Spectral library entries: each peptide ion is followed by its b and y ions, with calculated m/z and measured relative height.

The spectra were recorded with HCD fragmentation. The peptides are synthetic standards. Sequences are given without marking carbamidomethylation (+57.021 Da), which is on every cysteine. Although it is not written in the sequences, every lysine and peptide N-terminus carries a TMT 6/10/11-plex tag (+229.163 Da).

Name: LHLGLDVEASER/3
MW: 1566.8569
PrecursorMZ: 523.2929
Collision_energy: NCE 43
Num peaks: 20
175.119 28 y(1)
240.660 26 b(2)^2
297.202 10 b(3)^2
304.162 3 y(2)
325.713 37 b(4)^2
343.254 60 b(1)
382.255 3 b(5)^2
391.194 8 y(3)
439.768 27 b(6)^2
462.231 32 y(4)
480.313 100 b(2)
489.303 1 b(7)^2
591.273 25 y(5)
593.397 7 b(3)
650.419 16 b(4)
690.342 23 y(6)
805.369 21 y(7)
878.530 5 b(6)
918.453 3 y(8)
975.474 10 y(9)

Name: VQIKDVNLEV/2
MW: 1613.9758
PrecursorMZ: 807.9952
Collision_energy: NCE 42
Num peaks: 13
329.239 39 b(1)
457.297 50 b(2)
521.837 100 b(5)^2
570.381 15 b(3)
571.371 17 b(6)^2
628.392 49 b(7)^2
684.934 5 b(8)^2
749.456 3 b(9)^2
1042.666 6 b(5)
1045.609 4 y(7)
1158.693 1 y(8)
1255.777 1 b(7)
1286.752 1 y(9)

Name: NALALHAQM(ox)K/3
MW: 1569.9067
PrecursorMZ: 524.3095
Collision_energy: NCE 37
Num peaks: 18
326.189 1 y(3)^2
344.213 4 b(1)
376.276 20 y(1)
415.250 13 b(2)
425.261 38 b(6)^2
430.237 8 y(5)^2
460.779 19 b(7)^2
522.297 1 y(7)^2
523.311 10 y(2)
524.809 10 b(8)^2
528.334 26 b(3)
599.371 90 b(4)
651.370 10 y(3)
712.456 100 b(5)
722.407 13 y(4)
849.514 4 b(6)
859.466 2 y(5)
920.552 1 b(7)

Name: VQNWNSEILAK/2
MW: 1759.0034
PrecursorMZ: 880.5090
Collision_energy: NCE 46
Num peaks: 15
329.239 100 b(1)
376.276 51 y(1)
447.313 42 y(2)
457.297 77 b(2)
560.397 27 y(3)
571.340 60 b(3)
673.481 10 y(4)
757.419 18 b(4)
802.524 3 y(5)
871.462 19 b(5)
889.556 4 y(6)
958.494 11 b(6)
1003.599 2 y(7)
1087.537 16 b(7)
1200.621 1 b(8)

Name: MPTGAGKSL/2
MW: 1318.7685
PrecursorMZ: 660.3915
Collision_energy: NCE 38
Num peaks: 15
361.211 83 b(1)
458.263 2 b(2)
480.290 7 y(8)^2
551.328 8 b(7)^2
559.311 5 b(3)
576.392 5 y(3)
594.844 4 b(8)^2
616.333 5 b(4)
633.413 14 y(4)
687.370 6 b(5)
704.450 7 y(5)
744.391 3 b(6)
761.472 20 y(6)
862.520 12 y(7)
959.572 100 y(8)

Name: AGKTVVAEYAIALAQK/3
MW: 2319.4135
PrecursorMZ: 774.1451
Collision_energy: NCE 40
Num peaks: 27
301.207 4 b(1)
358.247 3 b(3)^2
376.276 32 y(1)
408.771 13 b(4)^2
458.305 34 b(5)^2
504.334 26 y(2)
507.839 37 b(6)^2
543.358 33 b(7)^2
575.371 36 y(3)
607.879 100 b(8)^2
688.456 21 y(4)
689.411 51 b(9)^2
715.487 3 b(3)
724.929 45 b(10)^2
759.493 24 y(5)
781.471 6 b(11)^2
816.534 3 b(4)
816.990 3 b(12)^2
872.577 6 y(6)
915.603 4 b(5)
943.614 4 y(7)
1014.671 4 b(6)
1085.708 3 b(7)
1106.677 1 y(8)
1214.751 4 b(8)
1377.814 2 b(9)
1448.851 1 b(10)

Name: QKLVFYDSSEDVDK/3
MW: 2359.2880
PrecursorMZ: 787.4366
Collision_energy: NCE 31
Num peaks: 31
120.081 1 Imm-F
358.247 8 b(2)^2
376.276 48 y(1)
414.789 28 b(3)^2
464.323 64 b(4)^2
491.303 28 y(2)
537.857 49 b(5)^2
590.371 29 y(3)
619.389 25 b(6)^2
676.903 100 b(7)^2
705.398 28 y(4)
715.487 3 b(2)
720.419 26 b(8)^2
763.935 16 b(9)^2
828.456 20 b(10)^2
834.441 15 y(5)
885.969 54 b(11)^2
921.473 19 y(6)
927.639 9 b(4)
935.504 13 b(12)^2
993.017 27 b(13)^2
1002.041 10 y(13)^2
1008.505 43 y(7)
1074.708 6 b(5)
1123.532 20 y(8)
1286.595 16 y(9)
1352.798 6 b(7)
1433.663 18 y(10)
1439.830 1 b(8)
1532.732 4 y(11)
1645.816 1 y(12)

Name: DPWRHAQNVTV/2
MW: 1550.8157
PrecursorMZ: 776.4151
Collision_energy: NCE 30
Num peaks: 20
110.071 2 Imm-H
219.134 5 y(2)
345.197 100 b(1)
461.248 4 b(5)^2
496.767 6 b(6)^2
560.304 2 y(5)
560.796 16 b(7)^2
604.320 7 y(10)^2
617.818 63 b(8)^2
628.329 2 b(3)
667.352 47 b(9)^2
717.876 23 b(10)^2
768.400 17 y(7)
784.430 4 b(4)
921.489 1 b(5)
924.501 1 y(8)
992.526 2 b(6)
1120.585 1 b(7)
1207.633 46 y(10)
1234.628 1 b(8)